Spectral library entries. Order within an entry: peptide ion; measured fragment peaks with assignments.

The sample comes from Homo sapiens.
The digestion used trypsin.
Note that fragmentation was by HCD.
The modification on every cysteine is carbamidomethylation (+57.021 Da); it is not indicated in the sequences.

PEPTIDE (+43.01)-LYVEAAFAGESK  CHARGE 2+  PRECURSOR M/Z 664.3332
103.638 46
104.783 40
104.980 34
104.982 39
105.885 45
106.129 40
108.222 43
114.511 46
114.718 59
116.877 44
120.081 125 imm F
120.563 51
121.663 37
129.102 319 a1
133.202 45
133.772 37
136.076 999 imm Y
138.540 48
146.744 42
157.097 309 b1
164.863 45
166.555 62
176.495 44
186.039 45
189.501 41
189.936 54
195.797 44
198.669 38
208.212 42
219.583 45
225.766 46
234.145 87 y2
235.144 116 internal YV-CO
241.509 48
247.063 48
263.139 106 internal YV
277.155 81
286.393 47
290.152 83 internal AAF
320.161 326 b2
345.178 68 y3-H2O
350.496 46
392.178 49
404.349 45
419.229 132 b3
420.209 232 y4
436.598 48
439.192 51
446.705 42 y9-NH3++
469.484 45
470.915 53
491.245 141 y5
493.120 52
502.628 41
515.714 44
553.736 53
638.315 185 y6
690.631 41
709.353 188 y7
755.393 57
780.389 245 y8
807.145 46
826.744 54
909.432 261 y9
1008.493 88 y10
1041.472 56
1063.411 56
1155.470 59
1298.451 52
1317.173 53
Match probability: 99%

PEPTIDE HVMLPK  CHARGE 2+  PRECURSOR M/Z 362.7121
110.071 751 imm H
129.093 27
129.102 453 y1-H2O
130.086 137 y1-NH3
136.066 23
136.076 570
136.086 24
138.066 31
145.097 37
146.060 44
147.113 339 y1
149.023 140
157.096 22
158.092 34
159.113 29
161.273 15
164.070 16
164.118 36
168.422 14
169.133 31
170.594 18
172.107 26
174.055 240
175.119 413
181.097 247
191.081 36
192.944 174
197.130 18
199.107 40
209.139 492 a2
216.141 18
226.154 218 y2-H2O
227.102 99
227.139 29 y2-NH3
228.135 18
228.668 316
231.117 25 internal VM
235.118 35
237.134 489 b2
239.236 19
244.165 882 y2
248.160 123
258.669 18
261.088 22
268.153 19
272.172 44
309.502 105
309.836 83
326.180 33
343.168 45
343.208 999
350.164 479 b3-H2O
350.703 48
357.248 45 y3
368.174 480 b3
415.227 172
443.734 120
453.262 175 a4
463.750 676
471.171 109
474.254 83
481.192 38
481.258 817 b4
488.290 174 y4
493.271 23
544.250 50
553.814 25
561.277 124
571.372 27
587.356 192 y5
611.228 26
627.364 26
Match probability: 98%